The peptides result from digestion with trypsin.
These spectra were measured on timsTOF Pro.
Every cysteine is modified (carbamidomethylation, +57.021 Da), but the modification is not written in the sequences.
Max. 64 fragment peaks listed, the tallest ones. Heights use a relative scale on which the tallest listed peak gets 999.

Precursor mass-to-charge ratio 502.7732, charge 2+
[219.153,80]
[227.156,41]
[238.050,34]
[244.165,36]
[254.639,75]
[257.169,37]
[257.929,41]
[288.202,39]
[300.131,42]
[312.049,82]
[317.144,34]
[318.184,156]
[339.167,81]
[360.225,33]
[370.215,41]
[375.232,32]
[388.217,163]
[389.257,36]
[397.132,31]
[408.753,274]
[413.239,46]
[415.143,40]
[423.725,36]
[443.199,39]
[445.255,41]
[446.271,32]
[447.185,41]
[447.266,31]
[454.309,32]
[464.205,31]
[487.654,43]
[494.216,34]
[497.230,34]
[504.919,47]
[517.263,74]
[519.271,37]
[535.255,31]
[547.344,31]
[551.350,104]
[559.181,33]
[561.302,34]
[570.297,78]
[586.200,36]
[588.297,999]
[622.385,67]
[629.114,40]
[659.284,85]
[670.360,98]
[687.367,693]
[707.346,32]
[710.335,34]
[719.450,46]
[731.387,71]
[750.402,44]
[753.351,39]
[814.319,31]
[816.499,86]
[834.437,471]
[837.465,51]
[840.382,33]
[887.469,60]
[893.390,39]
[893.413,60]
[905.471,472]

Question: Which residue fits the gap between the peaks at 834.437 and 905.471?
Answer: The match is alanine (A): gap 71.034, residue mass 71.037.

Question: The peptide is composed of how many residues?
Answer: It contains 10 residues.

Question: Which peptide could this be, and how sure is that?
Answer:
1. VAFVAESGPK: 99%

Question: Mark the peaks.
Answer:
244.165  y2
318.184  b3
388.217  y4
517.263  y5
570.297  y6-H2O
588.297  y6
687.367  y7
834.437  y8
887.469  y9-H2O
905.471  y9

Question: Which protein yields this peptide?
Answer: Tol-Pal system protein TolB (tolB, Q9A3H4), residues 167 to 176.

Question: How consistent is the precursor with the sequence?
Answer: The deviation from the calculated m/z of 502.7742 is -2.0 ppm.